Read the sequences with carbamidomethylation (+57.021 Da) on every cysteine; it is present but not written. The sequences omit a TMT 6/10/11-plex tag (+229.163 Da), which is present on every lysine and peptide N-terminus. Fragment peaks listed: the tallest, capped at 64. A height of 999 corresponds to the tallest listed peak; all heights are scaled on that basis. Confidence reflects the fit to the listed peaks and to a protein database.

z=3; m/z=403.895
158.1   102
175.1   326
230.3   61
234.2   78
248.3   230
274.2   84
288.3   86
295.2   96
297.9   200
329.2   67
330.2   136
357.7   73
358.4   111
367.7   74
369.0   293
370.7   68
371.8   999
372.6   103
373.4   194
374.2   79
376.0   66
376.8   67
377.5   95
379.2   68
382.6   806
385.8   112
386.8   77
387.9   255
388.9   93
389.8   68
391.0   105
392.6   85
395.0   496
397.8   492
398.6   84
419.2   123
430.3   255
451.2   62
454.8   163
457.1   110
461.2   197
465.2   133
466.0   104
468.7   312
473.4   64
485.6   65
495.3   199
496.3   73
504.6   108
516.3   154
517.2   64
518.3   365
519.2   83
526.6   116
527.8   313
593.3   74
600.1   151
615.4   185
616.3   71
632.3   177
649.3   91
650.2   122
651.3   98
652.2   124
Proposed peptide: RACYGVVR
Chance of being right: 99%
Next best: nothing close
Modifications: only the fixed ones
Elemental formula: C49[13C]4H89N16[15N]O13S
Calculated mass: 1208.6651 Da
Explained intensity: 20%
Bonds covered: 6 of 7
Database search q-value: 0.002
Organism: Paratrimastix pyriformis
Neutral mass: 1208.663 Da
Peak identities:
158.1   102 = y_1-17
175.1   326 = y_1
230.3   61 = ?
234.2   78 = ?
248.3   230 = ?
274.2   84 = y_2
288.3   86 = ?
295.2   96 = ?
297.9   200 = ?
329.2   67 = ?
330.2   136 = ?
357.7   73 = ?
358.4   111 = a_1
367.7   74 = ?
369.0   293 = ?
370.7   68 = ?
371.8   999 = ?
372.6   103 = ?
373.4   194 = y_3
374.2   79 = ?
376.0   66 = ?
376.8   67 = ?
377.5   95 = y_6^2+
379.2   68 = ?
382.6   806 = ?
385.8   112 = ?
386.8   77 = ?
387.9   255 = ?
388.9   93 = ?
389.8   68 = ?
391.0   105 = b_4^2+
392.6   85 = ?
395.0   496 = ?
397.8   492 = ?
398.6   84 = ?
419.2   123 = b_5^2+
430.3   255 = y_4
451.2   62 = ?
454.8   163 = ?
457.1   110 = ?
461.2   197 = ?
465.2   133 = ?
466.0   104 = ?
468.7   312 = b_6^2+
473.4   64 = ?
485.6   65 = ?
495.3   199 = ?
496.3   73 = ?
504.6   108 = ?
516.3   154 = ?
517.2   64 = ?
518.3   365 = b_7^2+
519.2   83 = ?
526.6   116 = ?
527.8   313 = ?
593.3   74 = y_5
600.1   151 = ?
615.4   185 = ?
616.3   71 = ?
632.3   177 = ?
649.3   91 = ?
650.2   122 = ?
651.3   98 = ?
652.2   124 = ?

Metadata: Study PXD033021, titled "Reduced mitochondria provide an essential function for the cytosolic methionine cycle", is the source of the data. The sample was sourced from Paratrimastix pyriformis. The sample: material: cells; tmt channels: differential centrifugation subcellular fractions (LOPIT). Proteolysis was carried out with trypsin. Run on Orbitrap Fusion, fragmented with CID. Fragment masses are of low resolution, good to about 0.5 m/z.